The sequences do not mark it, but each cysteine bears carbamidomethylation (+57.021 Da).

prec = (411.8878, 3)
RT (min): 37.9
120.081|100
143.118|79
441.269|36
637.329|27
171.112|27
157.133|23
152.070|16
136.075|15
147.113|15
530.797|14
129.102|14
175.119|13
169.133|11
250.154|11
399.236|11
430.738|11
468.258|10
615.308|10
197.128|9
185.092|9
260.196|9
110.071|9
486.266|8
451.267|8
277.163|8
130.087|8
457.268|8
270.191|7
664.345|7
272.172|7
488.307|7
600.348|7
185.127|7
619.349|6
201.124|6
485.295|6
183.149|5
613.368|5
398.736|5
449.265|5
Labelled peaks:
y1 +K	147.113
y2 +L	260.196
y4 +DI	488.307
y5 +M	619.349
b2 +RL	270.191
b3 +E	399.236
b4 +S	486.266
b5 +E	615.308
y1-H2O	129.102
y1-NH3	130.087
b4-H2O	468.258
Potential peptides:
1) RLESEMDILK (confidence 0.99)
Theoretical neutral mass: 1232.6435 Da
Mass error: -1.5 ppm
Matched intensity: 18%
Protein: RAB11-binding protein RELCH (Relch, Q148V7)
Position in protein: 382-391
Taxon: Mus musculus
Order not shown by the fragments: R1-L2, D7-I8

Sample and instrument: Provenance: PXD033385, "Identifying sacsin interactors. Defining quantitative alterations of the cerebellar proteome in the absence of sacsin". Species listed for the study: Homo sapiens and Mus musculus. Sample details: strain: C57BL/6; material: cerebellum; genotype: wild type; extract: whole tissue lysate (8 M urea); method: Orbitrap Exploris 480. enzyme=trypsin. Fragment ions were generated by HCD.